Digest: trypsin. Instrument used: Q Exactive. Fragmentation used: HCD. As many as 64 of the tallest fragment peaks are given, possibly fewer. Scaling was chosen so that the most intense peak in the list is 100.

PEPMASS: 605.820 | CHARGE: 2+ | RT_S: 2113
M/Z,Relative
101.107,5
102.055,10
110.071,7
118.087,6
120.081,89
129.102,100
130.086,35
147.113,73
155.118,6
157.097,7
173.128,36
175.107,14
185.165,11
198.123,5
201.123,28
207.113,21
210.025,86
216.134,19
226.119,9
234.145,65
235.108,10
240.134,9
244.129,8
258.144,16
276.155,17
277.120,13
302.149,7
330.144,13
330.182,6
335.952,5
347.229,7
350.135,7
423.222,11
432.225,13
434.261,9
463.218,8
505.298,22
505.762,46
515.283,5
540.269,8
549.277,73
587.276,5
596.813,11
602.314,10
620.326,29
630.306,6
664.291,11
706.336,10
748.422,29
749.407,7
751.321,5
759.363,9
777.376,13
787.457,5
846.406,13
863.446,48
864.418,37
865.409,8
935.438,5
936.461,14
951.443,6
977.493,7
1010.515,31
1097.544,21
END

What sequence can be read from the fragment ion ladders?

The neutral mass is 1209.625 Da for the 2+ precursor at m/z 605.820.

Take water plus a proton (19.018) as the start and read the y series from the C-terminus:
y1 147.113: +128.095 = K
y2 234.145: +87.032 = S
y3 347.229: +113.084 = L/I
y4 434.261: +87.032 = S
y5 505.298: +71.037 = A
y6 620.326: +115.028 = D
y7 748.422: +128.096 = K
y8 863.446: +115.024 = D
y9 1010.515: +147.069 = F
y10 1097.544: +87.029 = S
Whole peptide (MH+) minus the last y ion: 113.09 = L/I

From a start of one proton (1.007), the b ions read from the N-terminal end:
b2 201.123: +200.116 = tentatively L/I + S, or T + V, order unknown
b4 463.218: +262.095 = tentatively D + F, or M + M, order unknown
b6 706.336: +243.118 = tentatively D + K, or G + W, or R + S, order unknown
b7 777.376: +71.040 = A
b9 977.493: +200.117 = tentatively L/I + S, or T + V, order unknown
From the last b ion to the whole peptide (MH+ - H2O): 215.13 = tentatively K + S, order unknown

Result: LSFDKDASISK, 1209.624 Da (calculated). Telling L from I takes more than these masses.

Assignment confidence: very high
Assigned peaks: 101.107 (Imm-K), 120.081 (Imm-F), 129.102 (y1-H2O), 130.086 (y1-NH3), 147.113 (y1), 173.128 (a2), 201.123 (b2), 207.113 (int(SF-CO)), 216.134 (y2-H2O), 234.145 (y2), 235.108 (int(SF)), 244.129 (int(DK)), 302.149 (y6-NH3^2+), 330.182 (b3-H2O), 347.229 (y3), 350.135 (int(SFD)), 423.222 (y8-H2O^2+), 432.225 (y8^2+), 434.261 (y4), 463.218 (b4), 505.298 (y5), 505.762 (y9^2+), 540.269 (y10-H2O^2+), 549.277 (y10^2+), 596.813 (prec-H2O^2+), 602.314 (y6-H2O), 620.326 (y6), 706.336 (b6), 748.422 (y7), 759.363 (b7-H2O), 777.376 (b7), 846.406 (b8-H2O), 863.446 (y8), 977.493 (b9), 1010.515 (y9), 1097.544 (y10)